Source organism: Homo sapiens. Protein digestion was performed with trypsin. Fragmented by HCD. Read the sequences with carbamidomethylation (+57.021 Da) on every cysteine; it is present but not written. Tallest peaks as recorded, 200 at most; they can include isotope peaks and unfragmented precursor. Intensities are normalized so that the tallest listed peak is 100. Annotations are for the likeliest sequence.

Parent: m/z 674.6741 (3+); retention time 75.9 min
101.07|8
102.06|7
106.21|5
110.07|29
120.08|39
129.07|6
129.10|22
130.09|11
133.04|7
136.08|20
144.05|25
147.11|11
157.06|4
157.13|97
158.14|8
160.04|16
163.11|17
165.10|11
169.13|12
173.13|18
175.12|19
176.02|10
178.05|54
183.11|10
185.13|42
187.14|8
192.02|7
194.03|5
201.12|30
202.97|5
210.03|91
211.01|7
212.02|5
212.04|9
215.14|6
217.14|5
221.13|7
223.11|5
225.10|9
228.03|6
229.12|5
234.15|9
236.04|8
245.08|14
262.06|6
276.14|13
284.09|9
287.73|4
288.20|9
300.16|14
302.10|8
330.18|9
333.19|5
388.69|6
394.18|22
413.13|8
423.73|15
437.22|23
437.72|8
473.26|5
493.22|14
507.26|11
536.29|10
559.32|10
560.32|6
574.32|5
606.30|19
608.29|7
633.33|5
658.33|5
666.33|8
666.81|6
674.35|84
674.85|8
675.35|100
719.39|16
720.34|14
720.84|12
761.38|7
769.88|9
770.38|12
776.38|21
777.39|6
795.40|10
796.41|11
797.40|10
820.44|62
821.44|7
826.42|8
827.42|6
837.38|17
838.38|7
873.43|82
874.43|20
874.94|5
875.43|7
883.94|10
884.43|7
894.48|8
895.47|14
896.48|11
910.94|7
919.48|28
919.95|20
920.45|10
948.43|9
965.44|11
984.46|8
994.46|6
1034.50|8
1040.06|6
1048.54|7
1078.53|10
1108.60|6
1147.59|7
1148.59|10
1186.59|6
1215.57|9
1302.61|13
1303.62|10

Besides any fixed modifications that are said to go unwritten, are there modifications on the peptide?
Nope.

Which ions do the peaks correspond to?
* 147.11 = y1
* 234.15 = y2
* 394.18 = y3
* 507.26 = y4
* 837.38 = y7
* 965.44 = y8
* 1078.53 = y9
* 1215.57 = y10
* 608.29 = y10++
* 1302.61 = y11
* 720.34 = y12++
* 769.88 = y13++
* 826.42 = y14++
* 883.94 = y15++
* 185.13 = b2
* 129.10 = y1-H2O
* 130.09 = y1-NH3
* 948.43 = y8-NH3
* 874.94 = y15-H2O++
* 910.94 = y16-NH3++
* 157.13 = a2
* 300.16 = int(LAD)
* 101.07 = immonium Q
* 102.06 = immonium E
* 110.07 = immonium H
* 133.04 = immonium C(cam)
* 158.14 = a2 iso1
* 720.84 = y12++ iso1
* 770.38 = y13++ iso1
* 1303.62 = y11 iso1

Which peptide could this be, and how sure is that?
- ALADLVHSHIQSNELCSK	very high
Probable second peptide in the scan: EGDEVTLICSAR [z=2] - y1 175.12, b3 302.10, y3 333.19, y4 493.22, y5 606.30, y6 719.39, y7 820.44, y9 1048.54